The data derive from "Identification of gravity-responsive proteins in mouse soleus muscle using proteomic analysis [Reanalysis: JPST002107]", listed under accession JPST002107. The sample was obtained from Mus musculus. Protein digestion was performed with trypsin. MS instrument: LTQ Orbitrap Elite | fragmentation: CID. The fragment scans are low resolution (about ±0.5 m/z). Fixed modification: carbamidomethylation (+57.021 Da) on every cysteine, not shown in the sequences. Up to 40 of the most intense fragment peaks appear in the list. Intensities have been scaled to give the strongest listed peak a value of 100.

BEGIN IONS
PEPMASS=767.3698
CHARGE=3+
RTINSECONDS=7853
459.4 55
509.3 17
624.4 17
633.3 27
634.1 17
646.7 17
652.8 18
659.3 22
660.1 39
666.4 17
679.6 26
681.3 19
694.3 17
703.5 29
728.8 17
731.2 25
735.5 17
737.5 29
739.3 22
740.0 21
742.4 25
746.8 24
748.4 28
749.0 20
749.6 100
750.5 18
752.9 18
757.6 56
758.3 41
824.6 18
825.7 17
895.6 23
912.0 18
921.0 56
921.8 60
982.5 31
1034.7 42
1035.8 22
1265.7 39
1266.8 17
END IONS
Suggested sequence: DIKHDPSLQPWSASYDPGSAK picked at isotope +1 (leaning, 80%)
Labelled peaks: 459.4 [y5], 737.5 [y7], 824.6 [y8], 895.6 [y9], 982.5 [y10], 1265.7 [y12], 633.3 [y12 2+], 1034.7 [b9], 921.0 [b16 2+], 624.4 [y12-H2O 2+], 912.0 [b16-H2O 2+], 1035.8 [b9 13C], 1266.8 [y12 13C]